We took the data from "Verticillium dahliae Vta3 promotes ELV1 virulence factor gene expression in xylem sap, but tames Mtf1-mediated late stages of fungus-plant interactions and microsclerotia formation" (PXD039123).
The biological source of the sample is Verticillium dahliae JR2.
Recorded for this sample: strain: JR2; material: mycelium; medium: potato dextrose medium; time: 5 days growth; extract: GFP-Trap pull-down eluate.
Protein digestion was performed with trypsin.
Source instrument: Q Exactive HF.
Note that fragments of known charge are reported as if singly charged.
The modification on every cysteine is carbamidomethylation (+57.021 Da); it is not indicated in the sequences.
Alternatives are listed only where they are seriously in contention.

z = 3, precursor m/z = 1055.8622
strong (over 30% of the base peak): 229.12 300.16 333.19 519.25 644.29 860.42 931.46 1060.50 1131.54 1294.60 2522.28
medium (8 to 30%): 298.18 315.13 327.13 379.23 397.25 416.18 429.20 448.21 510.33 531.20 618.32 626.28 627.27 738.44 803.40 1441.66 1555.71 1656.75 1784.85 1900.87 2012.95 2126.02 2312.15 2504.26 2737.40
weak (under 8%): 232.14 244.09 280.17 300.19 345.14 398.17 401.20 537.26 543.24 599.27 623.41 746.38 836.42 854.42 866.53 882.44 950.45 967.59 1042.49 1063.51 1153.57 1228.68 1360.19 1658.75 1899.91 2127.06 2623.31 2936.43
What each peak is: 232.14 y2, 333.19 y3, 448.21 y4, 519.25 y5, 618.32 y6, 746.38 y7, 803.40 y8, 860.42 y9, 931.46 y10, 1060.50 y11, 1131.54 y12, 1294.60 y13, 1441.66 y14, 1555.71 y15, 1656.75 y16, 1784.85 y17, 950.45 y18(2+), 2012.95 y19, 2312.15 y22, 2522.28 y24, 2737.40 y26, 229.12 b2, 300.16 b3, 429.20 b4, 543.24 b5, 644.29 b6, 854.42 b8, 1153.57 b21(2+), 1042.49 y11-18, 2504.26 y24-18, 1360.19 y26-18(2+), 626.28 b6-18, 627.27 b6-17, 836.42 b8-18, 401.20 a4, 244.09 EN internal, 280.17 PIS-18 internal, 298.18 PIS internal, 300.19 ISV internal, 315.13 AEN internal, 327.13 ENT-18 internal, 345.14 ENT internal, 416.18 AENT internal, 510.33 PISVI internal, 623.41 PISVIL internal
Best hit: DIAENTPISVILDKTNFYAEAGGQVADTGR
Estimated probability: 0.99
Not ruled out: n/a
Mods: none; Calculated mass: 3164.5626 Da; Precursor error: +0.7 ppm; Intensity explained: 88%; Bond coverage: 24 of 29; Protein: Alanine--tRNA ligase (ALA1, A0A2J8DPF8); Species: Verticillium dahliae; Neutral mass: 3164.565 Da